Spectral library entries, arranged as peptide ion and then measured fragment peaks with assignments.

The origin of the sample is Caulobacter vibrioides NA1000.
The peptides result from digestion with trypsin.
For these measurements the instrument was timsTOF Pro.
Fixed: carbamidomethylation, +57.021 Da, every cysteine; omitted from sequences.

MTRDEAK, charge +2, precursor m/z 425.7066
329.180	15	y3-H2O
345.178	20	?
353.176	26	?
356.156	37	?
361.167	25	?
366.802	17	?
372.816	24	?
388.807	16	?
389.198	19	b3
414.218	13	?
432.240	19	?
458.199	13	?
463.837	15	?
467.192	12	?
500.832	12	?
502.225	16	int. TRDE
502.854	15	?
504.220	38	b4
511.223	13	?
512.204	16	?
521.272	20	?
529.271	12	?
539.227	12	?
557.221	12	?
561.250	17	?
572.214	28	?
573.277	29	?
579.502	15	?
589.236	14	?
605.268	70	a5
605.274	35	?
618.317	12	y5
633.267	100	b5
676.303	49	a6
679.322	14	?
704.307	47	b6
704.350	17	?
706.302	18	?
719.332	17	?
719.364	29	y6
Match confidence: 98%

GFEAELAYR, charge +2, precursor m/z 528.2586
314.171	11	int. AEL
316.116	12	?
319.140	14	?
387.163	16	b4-H2O
392.191	13	y3-NH3
410.218	11	?
417.218	16	y7-H2O++
446.248	11	?
453.169	20	?
468.294	93	?
482.196	11	?
518.260	19	?
522.303	47	y4
533.308	13	?
539.334	38	?
565.298	12	?
566.254	11	?
569.252	12	?
585.295	12	?
596.351	100	?
614.279	11	?
634.252	14	?
651.342	45	y5
663.302	11	?
682.345	30	?
714.388	28	?
722.379	42	y6
743.421	86	?
797.355	18	?
797.452	15	?
827.387	17	?
833.416	14	y7-H2O
844.453	13	?
847.393	15	?
851.425	79	y7
852.454	12	?
872.462	57	?
908.392	11	?
943.509	13	?
1054.516	28	?
Match confidence: 99%

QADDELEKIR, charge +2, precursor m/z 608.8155
226.121	12	?
261.149	13	?
264.131	12	?
329.714	17	y5++
340.208	17	?
360.220	13	?
385.225	13	y6-H2O++
442.749	13	y7-H2O++
447.158	11	?
479.311	15	?
503.763	15	?
509.267	55	y8++
511.301	15	?
516.287	13	?
527.324	12	y4-H2O
530.270	13	?
542.180	12	b5-NH3
544.785	26	y9++
545.340	15	y4
552.811	12	?
559.189	13	b5
563.266	11	?
569.738	11	?
573.301	11	?
591.798	26	?
599.807	42	precursor-H2O++
600.307	88	precursor-NH3++
600.844	14	?
619.235	16	?
627.402	18	?
629.324	14	?
638.326	15	?
658.421	25	y5
697.441	14	?
902.497	17	y7
1017.521	23	y8
1018.590	44	?
1088.569	17	y9
1216.620	100	precursor
1216.682	52	?
Match confidence: 98%